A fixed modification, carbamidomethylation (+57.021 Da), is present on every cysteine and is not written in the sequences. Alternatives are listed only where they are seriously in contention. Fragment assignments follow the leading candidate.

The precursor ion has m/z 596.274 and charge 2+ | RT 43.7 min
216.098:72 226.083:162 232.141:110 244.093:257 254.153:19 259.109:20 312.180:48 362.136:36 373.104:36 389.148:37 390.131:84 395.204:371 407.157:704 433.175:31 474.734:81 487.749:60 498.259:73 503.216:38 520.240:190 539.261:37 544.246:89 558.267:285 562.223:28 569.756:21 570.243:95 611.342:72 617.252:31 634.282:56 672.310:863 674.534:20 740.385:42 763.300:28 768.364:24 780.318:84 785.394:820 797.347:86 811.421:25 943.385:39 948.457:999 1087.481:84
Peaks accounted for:
y2 232.141
y3 395.204
y4 558.267
y5 672.310
y6 785.394
y7 948.457
y7++ 474.734
b2 244.093
b3 407.157
b4 520.240
b5 634.282
b6 797.347
y6-NH3 768.364
b2-H2O 226.083
b3-H2O 389.148
b3-NH3 390.131
b4-NH3 503.216
b5-NH3 617.252
b6-NH3 780.318
b7-NH3 943.385
a2 216.098
Likeliest peptide: NEYLNYYGR (confident)
Modified residues: none
Theoretical neutral mass: 1190.5356 Da
Share of listed intensity explained: 86%
Cleavages seen: 6 of 8
Precursor neutral mass: 1190.533 Da
Residues whose order the peaks leave open: N1-E2, G8-R9

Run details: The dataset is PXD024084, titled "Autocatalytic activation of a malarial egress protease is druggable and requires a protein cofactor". Sample origin: Plasmodium falciparum 3D7. The sample: material: schizonts (in human erythrocytes); extract: anti-HA immunoprecipitate, SDS-PAGE gel band; fraction: gel band D. The enzyme used for digestion was trypsin. For these measurements the instrument was Orbitrap Fusion Lumos and fragmentation was done by CID.